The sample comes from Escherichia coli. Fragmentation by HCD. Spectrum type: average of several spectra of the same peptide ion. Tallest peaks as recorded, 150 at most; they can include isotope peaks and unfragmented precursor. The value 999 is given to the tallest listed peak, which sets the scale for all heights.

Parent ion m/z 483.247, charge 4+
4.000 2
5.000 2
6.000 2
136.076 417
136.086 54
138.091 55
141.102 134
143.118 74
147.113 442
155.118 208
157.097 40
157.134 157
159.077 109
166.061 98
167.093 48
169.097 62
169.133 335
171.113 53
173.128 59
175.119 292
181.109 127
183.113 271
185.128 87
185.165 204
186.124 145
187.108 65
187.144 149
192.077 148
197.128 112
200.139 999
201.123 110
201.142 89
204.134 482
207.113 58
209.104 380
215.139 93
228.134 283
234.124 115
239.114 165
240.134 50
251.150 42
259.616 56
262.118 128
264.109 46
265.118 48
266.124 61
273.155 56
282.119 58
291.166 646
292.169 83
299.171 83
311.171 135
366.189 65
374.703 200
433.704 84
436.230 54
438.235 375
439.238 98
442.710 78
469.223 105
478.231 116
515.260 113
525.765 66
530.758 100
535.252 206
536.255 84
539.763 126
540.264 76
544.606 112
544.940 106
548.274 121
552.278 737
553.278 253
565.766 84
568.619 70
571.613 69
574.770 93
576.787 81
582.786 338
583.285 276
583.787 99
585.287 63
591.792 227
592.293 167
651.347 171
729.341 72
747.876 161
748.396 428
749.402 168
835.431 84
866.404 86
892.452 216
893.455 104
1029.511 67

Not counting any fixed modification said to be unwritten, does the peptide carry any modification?
No modifications to list.

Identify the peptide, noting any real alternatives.
1) NLAHGGHLTHGSPVNFSGK (secure)

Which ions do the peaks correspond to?
200.139 is a2 | 552.278 is y5 | 291.166 is y3 | 204.134 is y2 | 147.113 is y1 | 748.396 is y7 | 209.104 is int(AH) | 438.235 is y4 | 582.786 is b12-H2O++ | 169.133 is int(PV-CO) | 228.134 is b2 | 583.285 is b12-H2O++ iso1 | 553.278 is y5 iso1 | 591.792 is b12++ | 892.452 is y9 | 535.252 is y5-NH3 | 374.703 is y7++ | 651.347 is y6 | 749.402 is y7 iso1 | 592.293 is b12++ iso1 | 239.114 is int(TH) | 747.876 is y15++ | 157.134 is int(LA-CO) | 187.144 is int(LT-CO) | 186.124 is y2-H2O | 311.171 is int(PVN) | 262.118 is int(NF) | 181.109 is int(AH-CO) | 539.763 is b11-NH3++ | 548.274 is b11++ | 234.124 is int(NF-CO) | 515.260 is y10++ | 197.128 is int(PV) | 544.606 is y16+++ | 544.940 is y16+++ iso1 | 893.455 is y9 iso1 | 583.787 is b12-H2O++ iso2 | 439.238 is y4 iso1 | 215.139 is int(LT) | 201.142 is a2 iso1 | 185.128 is int(LA) | 536.255 is y5-NH3 iso1 | 835.431 is y8 | 292.169 is y3 iso1 | 299.171 is b3 | 540.264 is b11-NH3++ iso1 | 1029.511 is y10 | 187.108 is y2-NH3 | 366.189 is y7-NH3++ | 266.124 is int(AHG) | 282.119 is int(HGS) | 273.155 is y3-H2O | 436.230 is b4 | 264.109 is int(HGS-H2O) | 251.150 is int(HL)

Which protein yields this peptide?
Serine hydroxymethyltransferase (glyA, P0A825), residues 120 to 138.

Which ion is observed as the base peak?
m/z 200.139 corresponds to a2, i.e. the first 2 residues (NL), charge 1+, minus CO.

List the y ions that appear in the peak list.
y1, y2, y3, y4, y5, y6, y7, y8, y9, y10, y15 and y16.

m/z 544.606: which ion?
m/z 544.606 is assigned as y16+++, that is, the last 16 residues (HGGHLTHGSPVNFSGK), charge 3+.